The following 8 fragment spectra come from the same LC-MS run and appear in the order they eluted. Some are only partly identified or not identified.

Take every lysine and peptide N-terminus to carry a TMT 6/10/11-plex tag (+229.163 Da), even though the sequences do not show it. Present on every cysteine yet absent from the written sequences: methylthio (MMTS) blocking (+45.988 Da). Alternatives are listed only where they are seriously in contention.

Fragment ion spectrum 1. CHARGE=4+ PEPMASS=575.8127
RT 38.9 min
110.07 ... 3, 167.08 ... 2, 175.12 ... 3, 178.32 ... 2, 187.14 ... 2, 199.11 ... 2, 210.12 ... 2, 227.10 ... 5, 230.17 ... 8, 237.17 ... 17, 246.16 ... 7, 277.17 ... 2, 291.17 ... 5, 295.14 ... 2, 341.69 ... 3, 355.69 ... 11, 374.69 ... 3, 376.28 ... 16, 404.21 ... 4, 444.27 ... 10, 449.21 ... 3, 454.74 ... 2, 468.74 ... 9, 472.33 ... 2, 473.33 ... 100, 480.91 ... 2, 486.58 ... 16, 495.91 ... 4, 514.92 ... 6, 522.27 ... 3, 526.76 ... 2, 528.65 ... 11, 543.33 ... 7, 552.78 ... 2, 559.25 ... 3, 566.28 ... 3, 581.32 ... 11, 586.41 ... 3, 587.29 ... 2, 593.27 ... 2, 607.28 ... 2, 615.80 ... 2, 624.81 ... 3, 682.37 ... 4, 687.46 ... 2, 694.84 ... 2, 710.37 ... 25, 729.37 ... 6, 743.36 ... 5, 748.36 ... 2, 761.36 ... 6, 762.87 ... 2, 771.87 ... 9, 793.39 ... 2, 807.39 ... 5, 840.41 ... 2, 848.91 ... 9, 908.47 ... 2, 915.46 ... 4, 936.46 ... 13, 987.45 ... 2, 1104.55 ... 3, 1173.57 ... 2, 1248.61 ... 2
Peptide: VN[Ammonia-loss]HEPEPASGASPGATIPK - moderate
Precursor neutral mass: 2299.222 Da
Ion assignments: y1 = 376.28, y2 = 473.33, y2 2+ = 237.17, y3 = 586.41, y4 = 687.46, b9 = 1173.57, b9 2+ = 587.29, b10 2+ = 615.80, b12 2+ = 694.84, b13 2+ = 743.36, b14 2+ = 771.87, b15 2+ = 807.39, b10-NH3 2+ = 607.28, b14-H2O 2+ = 762.87, b16-H2O 2+ = 848.91, EP-CO internal = 199.11, EP internal = 227.10, immonium H = 110.07, intact tag = 230.17

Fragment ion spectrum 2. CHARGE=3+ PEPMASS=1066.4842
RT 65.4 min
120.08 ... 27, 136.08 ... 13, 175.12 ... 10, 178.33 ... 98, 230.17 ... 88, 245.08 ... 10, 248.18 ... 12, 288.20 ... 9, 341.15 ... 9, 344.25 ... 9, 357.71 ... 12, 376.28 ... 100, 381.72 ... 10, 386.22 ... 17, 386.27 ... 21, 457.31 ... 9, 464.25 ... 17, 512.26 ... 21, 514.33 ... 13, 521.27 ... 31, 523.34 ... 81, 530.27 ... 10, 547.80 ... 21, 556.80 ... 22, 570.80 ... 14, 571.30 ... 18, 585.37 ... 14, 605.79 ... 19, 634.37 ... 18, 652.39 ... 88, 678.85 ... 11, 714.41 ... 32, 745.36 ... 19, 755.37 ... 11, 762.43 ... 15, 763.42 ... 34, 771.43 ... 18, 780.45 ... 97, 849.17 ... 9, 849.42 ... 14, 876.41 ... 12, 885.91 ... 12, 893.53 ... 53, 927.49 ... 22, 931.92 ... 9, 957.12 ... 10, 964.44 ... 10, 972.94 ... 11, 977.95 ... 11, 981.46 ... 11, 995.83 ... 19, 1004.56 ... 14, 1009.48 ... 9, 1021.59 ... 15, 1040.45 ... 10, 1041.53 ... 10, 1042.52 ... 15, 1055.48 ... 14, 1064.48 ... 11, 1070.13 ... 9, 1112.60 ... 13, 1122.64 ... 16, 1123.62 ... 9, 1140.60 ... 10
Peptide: RAGAEGSS[Phospho]NVFS[Phospho]MFDQTQIQEFK isolated at M+2 - moderate; RAGAEGS[Phospho]SNVFS[Phospho]MFDQTQIQEFK isolated at M+2 - very weak
The peaks do not settle the modification site.
Protein: Myosin regulatory light chain 11 (Myl11, P97457)
Precursor neutral mass: 3196.431 Da (M+2 peak)
Ion assignments under the best match: y1 = 376.28, y2 = 523.34, y3 = 652.39, y4 = 780.45, y5 = 893.53, y6 = 1021.59, y7 = 1122.64, b1 = 386.27, b2 = 457.31, b3 = 514.33, b4 = 585.37, b5 = 714.41, b5 2+ = 357.71, b6 = 771.43, b6 2+ = 386.22, y3-H2O = 634.37, y4-H2O = 762.43, y4-NH3 = 763.42, y4-H2O 2+ = 381.72, y6-NH3 = 1004.56, b8-H3PO4 = 927.49, b8-H3PO4 2+ = 464.25, b9-H3PO4 = 1041.53, b9-H3PO4 2+ = 521.27, b10-H3PO4 = 1140.60, b10-H3PO4 2+ = 570.80, immonium F = 120.08, intact tag = 230.17, b10-H3PO4 2+ isotope = 571.30

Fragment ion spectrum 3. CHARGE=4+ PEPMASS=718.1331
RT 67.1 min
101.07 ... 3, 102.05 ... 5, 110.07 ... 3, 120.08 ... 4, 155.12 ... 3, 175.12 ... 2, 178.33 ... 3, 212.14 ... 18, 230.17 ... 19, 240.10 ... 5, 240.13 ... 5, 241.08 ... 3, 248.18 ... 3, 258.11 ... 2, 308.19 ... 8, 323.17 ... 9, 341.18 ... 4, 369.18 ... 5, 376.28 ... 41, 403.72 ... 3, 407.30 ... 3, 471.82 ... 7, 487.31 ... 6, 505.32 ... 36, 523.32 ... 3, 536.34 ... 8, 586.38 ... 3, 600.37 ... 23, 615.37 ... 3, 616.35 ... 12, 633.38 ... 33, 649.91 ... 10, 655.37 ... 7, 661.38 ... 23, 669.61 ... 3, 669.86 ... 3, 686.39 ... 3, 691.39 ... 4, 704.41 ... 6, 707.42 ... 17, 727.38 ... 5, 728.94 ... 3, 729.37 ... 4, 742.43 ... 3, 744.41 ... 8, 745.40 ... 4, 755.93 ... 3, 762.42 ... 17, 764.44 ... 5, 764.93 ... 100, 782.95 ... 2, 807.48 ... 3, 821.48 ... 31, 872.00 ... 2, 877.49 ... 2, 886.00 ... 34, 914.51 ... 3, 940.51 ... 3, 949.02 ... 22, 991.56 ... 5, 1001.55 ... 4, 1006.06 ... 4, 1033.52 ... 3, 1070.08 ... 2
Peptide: IKLEQ[Deamidated]QVDDLEGS[Phospho]LEQEK - moderate; IKLEQQ[Deamidated]VDDLEGS[Phospho]LEQEK - very weak
Precursor neutral mass: 2868.503 Da
Ion assignments under the best match: y1 = 376.28, y2 = 505.32, y3 = 633.38, y4 = 762.42, b3 2+ = 407.30, b4 2+ = 471.82, b5 2+ = 536.34, b6 2+ = 600.37, b7 2+ = 649.91, b8 2+ = 707.42, b9 2+ = 764.93, b10 2+ = 821.48, b11 2+ = 886.00, b12 2+ = 914.51, y2-H2O = 487.31, y3-H2O = 615.37, y3-NH3 = 616.35, y3-H2O 2+ = 308.19, y4-H2O = 744.41, y4-NH3 = 745.40, y7-H3PO4 = 1001.55, b9-H2O 2+ = 755.93, b11-NH3 2+ = 877.49, b13-H3PO4 2+ = 949.02, b15-H3PO4 2+ = 1070.08, Q[Deamidated]Q internal = 258.11, immonium Q = 101.07, immonium E = 102.05, intact tag = 230.17

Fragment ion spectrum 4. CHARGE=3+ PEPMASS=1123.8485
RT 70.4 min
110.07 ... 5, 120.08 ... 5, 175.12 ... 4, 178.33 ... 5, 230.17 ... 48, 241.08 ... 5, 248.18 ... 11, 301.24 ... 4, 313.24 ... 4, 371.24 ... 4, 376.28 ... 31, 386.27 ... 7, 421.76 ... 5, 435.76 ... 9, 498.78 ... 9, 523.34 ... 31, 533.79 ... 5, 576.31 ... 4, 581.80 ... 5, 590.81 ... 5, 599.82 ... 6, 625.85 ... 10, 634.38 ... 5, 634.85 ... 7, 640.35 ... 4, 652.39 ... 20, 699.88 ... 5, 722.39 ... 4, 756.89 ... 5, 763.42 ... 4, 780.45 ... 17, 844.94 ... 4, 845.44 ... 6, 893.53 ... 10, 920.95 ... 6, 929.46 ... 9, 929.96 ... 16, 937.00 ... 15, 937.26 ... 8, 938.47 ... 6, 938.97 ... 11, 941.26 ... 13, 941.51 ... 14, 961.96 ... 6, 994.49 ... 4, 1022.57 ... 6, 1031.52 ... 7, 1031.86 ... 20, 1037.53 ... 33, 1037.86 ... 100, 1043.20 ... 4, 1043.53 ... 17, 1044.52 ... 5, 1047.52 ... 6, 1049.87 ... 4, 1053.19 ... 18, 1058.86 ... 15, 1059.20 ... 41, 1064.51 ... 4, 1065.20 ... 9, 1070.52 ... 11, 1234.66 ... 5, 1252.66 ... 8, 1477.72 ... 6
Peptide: RRAGAEGS[Phospho]SNVFS[Phospho]M[Oxidation]FDQTQIQEFK isolated at M+2 - weak; RRAGAEGSS[Phospho]NVFS[Phospho]M[Oxidation]FDQTQ[Deamidated]IQEFK isolated at M+1 - very weak; RRAGAEGS[Phospho]SNVFSM[Oxidation]FDQT[Phospho]QIQEFK isolated at M+2 - very weak; RRAGAEGSS[Phospho]N[Deamidated]VFS[Phospho]M[Oxidation]FDQTQIQEFK isolated at M+1 - very weak
Protein: Myosin regulatory light chain 11 (Myl11, P97457)
Precursor neutral mass: 3368.524 Da (M+2 peak)
Ion assignments under the best match: y1 = 376.28, y2 = 523.34, y3 = 652.39, y4 = 780.45, y5 = 893.53, y8 2+ = 625.85, y10 2+ = 756.89, b1 = 386.27, b5 2+ = 371.24, b6 2+ = 435.76, y3-H2O = 634.38, y4-NH3 = 763.42, y13-H3PO4 2+ = 938.47, b8-H3PO4 2+ = 498.78, b12-H3PO4 2+ = 722.39, immonium F = 120.08, intact tag = 230.17, y13-H3PO4 2+ isotope = 938.97

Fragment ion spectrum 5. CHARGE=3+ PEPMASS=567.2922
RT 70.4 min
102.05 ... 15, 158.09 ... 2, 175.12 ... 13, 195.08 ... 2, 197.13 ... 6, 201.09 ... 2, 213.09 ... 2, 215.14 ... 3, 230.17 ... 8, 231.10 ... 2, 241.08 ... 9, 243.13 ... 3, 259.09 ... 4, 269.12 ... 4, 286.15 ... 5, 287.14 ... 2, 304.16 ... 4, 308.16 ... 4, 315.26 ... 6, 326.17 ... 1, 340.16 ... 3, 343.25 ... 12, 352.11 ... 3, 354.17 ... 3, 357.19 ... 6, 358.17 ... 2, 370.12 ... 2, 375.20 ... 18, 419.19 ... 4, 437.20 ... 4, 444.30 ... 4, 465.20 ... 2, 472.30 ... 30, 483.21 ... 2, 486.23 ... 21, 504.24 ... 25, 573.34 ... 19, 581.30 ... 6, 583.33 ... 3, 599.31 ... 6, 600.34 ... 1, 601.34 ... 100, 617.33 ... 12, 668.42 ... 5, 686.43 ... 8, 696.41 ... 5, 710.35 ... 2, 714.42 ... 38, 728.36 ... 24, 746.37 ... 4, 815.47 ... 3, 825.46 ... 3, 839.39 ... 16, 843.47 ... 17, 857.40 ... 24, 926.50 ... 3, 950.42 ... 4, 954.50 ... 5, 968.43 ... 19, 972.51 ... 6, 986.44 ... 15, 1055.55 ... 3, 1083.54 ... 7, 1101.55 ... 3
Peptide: IEELEEE[Dehydrated]IEAER - weak; IEELEEEIE[Dehydrated]AER - very weak; IEELEE[Dehydrated]EIEAER - very weak; IEELEE[Dehydrated]ELEAER - very weak
Precursor neutral mass: 1698.855 Da
Ion assignments under the best match: y1 = 175.12, y2 = 304.16, y3 = 375.20, y4 = 504.24, y5 = 617.33, y6 = 728.36, y7 = 857.40, y8 = 986.44, b1 = 343.25, b2 = 472.30, b3 = 601.34, b4 = 714.42, b5 = 843.47, b6 = 972.51, b7 = 1083.54, y1-NH3 = 158.09, y2-H2O = 286.15, y2-NH3 = 287.14, y3-H2O = 357.19, y3-NH3 = 358.17, y4-H2O = 486.23, y5-H2O = 599.31, y6-H2O = 710.35, y7-H2O = 839.39, y8-H2O = 968.43, b3-H2O = 583.33, b4-H2O = 696.41, b5-H2O = 825.46, b6-H2O = 954.50, a1 = 315.26, a2 = 444.30, a3 = 573.34, a4 = 686.43, a5 = 815.47, a7 = 1055.55, EA internal = 201.09, EE[Dehydrated]-CO internal = 213.09, EL-CO internal = 215.14, EE-CO internal = 231.10, EE[Dehydrated] internal = 241.08, EL internal = 243.13, EE internal = 259.09, EEE[Dehydrated]-H2O internal = 352.11, EE[Dehydrated]I internal = 354.17, EEE[Dehydrated] internal = 370.12, LEEE[Dehydrated] internal = 483.21, immonium E = 102.05, intact tag = 230.17

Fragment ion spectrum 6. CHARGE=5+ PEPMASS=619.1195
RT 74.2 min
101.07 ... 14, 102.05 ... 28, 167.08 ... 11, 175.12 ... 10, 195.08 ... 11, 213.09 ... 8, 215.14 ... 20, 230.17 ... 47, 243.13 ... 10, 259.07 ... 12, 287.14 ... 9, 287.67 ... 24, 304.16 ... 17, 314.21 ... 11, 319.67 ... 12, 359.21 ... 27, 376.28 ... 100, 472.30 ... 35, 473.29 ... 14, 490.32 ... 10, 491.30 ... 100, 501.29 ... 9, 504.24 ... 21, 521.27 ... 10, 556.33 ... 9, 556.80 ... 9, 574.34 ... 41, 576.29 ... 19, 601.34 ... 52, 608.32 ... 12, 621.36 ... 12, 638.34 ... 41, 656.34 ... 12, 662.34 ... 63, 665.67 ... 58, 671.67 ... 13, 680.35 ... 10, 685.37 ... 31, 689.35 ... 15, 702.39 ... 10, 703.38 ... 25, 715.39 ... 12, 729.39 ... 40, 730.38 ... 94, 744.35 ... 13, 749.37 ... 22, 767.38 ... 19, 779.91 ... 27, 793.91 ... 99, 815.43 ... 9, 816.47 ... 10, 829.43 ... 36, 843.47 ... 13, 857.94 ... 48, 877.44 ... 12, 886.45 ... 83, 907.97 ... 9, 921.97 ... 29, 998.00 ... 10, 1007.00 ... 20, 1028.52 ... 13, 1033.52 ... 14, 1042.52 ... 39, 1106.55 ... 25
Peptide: ELEEISERLEEAGGATSAQIEM[Oxidation]N[Ammonia-loss]K - moderate; ELEEISERLEEAGGATSAQ[Ammonia-loss]IEM[Oxidation]NK - very weak
The peaks do not settle the modification site.
Precursor neutral mass: 3090.561 Da
Ion assignments under the best match: y1 = 376.28, y2 = 473.29, y4 = 749.37, y11 2+ = 689.35, b1 = 359.21, b2 = 472.30, b3 = 601.34, b4 = 730.38, b5 = 843.47, b8 2+ = 608.32, b10 2+ = 729.39, b11 2+ = 793.91, b12 2+ = 829.43, b13 2+ = 857.94, b14 2+ = 886.45, b15 2+ = 921.97, y3-CH4SO = 556.33, y4-CH4SO = 685.37, y11-H2O 2+ = 680.35, b14-H2O 2+ = 877.44, b17-H2O 2+ = 1007.00, b18-H2O 2+ = 1042.52, b19-H2O 2+ = 1106.55, a4 = 702.39, LE-CO internal = 215.14, LE internal = 243.13, SAQ internal = 287.14, immonium Q = 101.07, immonium E = 102.05, intact tag = 230.17

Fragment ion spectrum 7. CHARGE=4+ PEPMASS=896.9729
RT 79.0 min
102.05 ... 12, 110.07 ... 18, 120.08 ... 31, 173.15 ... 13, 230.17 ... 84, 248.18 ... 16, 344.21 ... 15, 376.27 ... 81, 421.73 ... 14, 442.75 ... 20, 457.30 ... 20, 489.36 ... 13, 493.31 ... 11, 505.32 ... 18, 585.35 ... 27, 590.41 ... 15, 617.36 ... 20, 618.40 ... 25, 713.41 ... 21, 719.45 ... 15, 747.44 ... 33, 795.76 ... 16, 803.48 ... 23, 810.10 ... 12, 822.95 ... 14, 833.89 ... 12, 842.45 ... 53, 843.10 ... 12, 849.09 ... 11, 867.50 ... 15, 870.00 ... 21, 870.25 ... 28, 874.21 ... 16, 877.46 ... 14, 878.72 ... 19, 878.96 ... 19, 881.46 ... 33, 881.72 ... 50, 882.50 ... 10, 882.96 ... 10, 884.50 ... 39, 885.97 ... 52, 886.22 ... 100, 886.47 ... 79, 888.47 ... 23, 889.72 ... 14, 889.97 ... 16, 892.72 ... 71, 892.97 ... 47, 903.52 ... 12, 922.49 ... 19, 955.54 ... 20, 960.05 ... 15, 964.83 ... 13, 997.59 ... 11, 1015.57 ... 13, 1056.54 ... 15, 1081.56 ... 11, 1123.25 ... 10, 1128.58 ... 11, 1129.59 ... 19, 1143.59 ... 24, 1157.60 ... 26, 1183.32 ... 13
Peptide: NLQQEISDLTEQIAEGGKHIHELEK + a calcium ion in place of two protons (+37.947 Da) (site open) - strong
Precursor neutral mass: 3583.862 Da
Ion assignments: y1 = 376.27, y2 = 505.32, y3 = 618.40, y4 = 747.44, y5 = 884.50, y5 2+ = 442.75, y6 = 997.59, y10 2+ = 803.48, y12 2+ = 922.49, y17 3+ = 810.10, y19 3+ = 877.46, b1 = 344.21, b2 = 457.30, b3 = 585.35, b4 = 713.41, b5 = 842.45, b6 = 955.54, b8 = 1157.60, precursor-NH3 4+ = 892.72, immonium E = 102.05, immonium H = 110.07, intact tag = 230.17, precursor-NH3 4+ isotope = 892.97

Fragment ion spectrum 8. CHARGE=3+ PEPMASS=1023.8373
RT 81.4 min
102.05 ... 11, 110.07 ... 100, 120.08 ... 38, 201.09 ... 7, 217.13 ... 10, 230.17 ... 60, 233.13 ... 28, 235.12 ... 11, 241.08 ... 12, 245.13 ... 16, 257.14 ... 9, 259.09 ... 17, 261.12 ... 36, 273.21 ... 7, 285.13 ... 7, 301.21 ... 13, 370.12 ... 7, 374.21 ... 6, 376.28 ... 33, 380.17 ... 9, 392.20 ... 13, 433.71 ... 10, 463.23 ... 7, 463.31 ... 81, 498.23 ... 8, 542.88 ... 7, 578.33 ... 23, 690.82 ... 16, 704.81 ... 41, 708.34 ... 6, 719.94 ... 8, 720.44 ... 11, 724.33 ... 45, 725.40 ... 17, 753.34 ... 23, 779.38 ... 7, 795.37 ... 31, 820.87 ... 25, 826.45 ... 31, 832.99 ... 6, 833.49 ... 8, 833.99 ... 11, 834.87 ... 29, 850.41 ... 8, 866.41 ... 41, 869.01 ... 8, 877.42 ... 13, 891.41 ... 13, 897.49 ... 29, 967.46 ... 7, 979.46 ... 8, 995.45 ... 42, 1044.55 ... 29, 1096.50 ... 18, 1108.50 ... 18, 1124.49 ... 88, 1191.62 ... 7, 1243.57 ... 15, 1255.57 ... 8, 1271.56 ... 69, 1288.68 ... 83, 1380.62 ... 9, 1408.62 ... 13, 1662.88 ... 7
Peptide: no reliable match
Precursor neutral mass: 3068.490 Da

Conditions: Organism(s): Mus musculus. The sample: strain: C57BL/6J; material: quadriceps muscle; extract: TiO2 phosphopeptide enrichment (acetyl-lysine flow-through); sex: male; mixed groups: young, aged, aged + Corylin, pooled reference. The sample was digested using trypsin. The instrument in this experiment was Orbitrap Fusion Lumos.